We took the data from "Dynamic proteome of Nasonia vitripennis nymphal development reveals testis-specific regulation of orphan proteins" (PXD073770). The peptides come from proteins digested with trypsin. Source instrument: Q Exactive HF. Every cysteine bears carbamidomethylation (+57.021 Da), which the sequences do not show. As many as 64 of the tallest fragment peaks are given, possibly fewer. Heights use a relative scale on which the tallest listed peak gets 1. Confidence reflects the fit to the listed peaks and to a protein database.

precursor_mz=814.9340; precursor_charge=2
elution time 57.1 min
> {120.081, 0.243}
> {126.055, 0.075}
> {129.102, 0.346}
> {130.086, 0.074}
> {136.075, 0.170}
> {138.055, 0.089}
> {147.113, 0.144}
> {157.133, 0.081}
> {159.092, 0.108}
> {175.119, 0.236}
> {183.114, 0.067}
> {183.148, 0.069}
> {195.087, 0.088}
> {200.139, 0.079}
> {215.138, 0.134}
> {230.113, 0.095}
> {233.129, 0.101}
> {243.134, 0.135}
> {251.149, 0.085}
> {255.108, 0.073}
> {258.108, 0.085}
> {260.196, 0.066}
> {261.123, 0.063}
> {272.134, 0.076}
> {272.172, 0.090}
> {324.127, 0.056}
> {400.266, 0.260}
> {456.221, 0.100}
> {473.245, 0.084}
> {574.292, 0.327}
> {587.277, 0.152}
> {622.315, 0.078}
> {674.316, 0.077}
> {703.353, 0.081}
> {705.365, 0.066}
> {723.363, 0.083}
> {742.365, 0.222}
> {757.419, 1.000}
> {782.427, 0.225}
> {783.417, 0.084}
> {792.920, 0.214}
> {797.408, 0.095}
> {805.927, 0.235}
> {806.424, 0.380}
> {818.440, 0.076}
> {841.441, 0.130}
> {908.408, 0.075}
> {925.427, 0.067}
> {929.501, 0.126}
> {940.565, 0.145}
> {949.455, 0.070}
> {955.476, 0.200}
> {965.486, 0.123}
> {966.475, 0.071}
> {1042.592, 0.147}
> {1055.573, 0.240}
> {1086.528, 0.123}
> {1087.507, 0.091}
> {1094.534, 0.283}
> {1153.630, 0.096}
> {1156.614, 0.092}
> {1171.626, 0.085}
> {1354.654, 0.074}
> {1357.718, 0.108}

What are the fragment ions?
175.119 -> y1, 473.245 -> y4, 574.292 -> y5, 929.501 -> y8, 1042.592 -> y9, 1171.626 -> y10, 1357.718 -> y12, 757.419 -> y13^2, 272.134 -> b2, 587.277 -> b5, 1055.573 -> b9, 1156.614 -> b10, 456.221 -> y4-NH3, 1153.630 -> y10-H2O, 255.108 -> b2-NH3, 805.927 -> parent-H2O^2, 806.424 -> parent-NH3^2

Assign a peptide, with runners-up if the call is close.
DRSVEILLETPNSR (99%)

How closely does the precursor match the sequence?
Error +0.3 ppm vs. calculated m/z 814.9338.

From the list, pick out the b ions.
b2, b5, b9 and b10.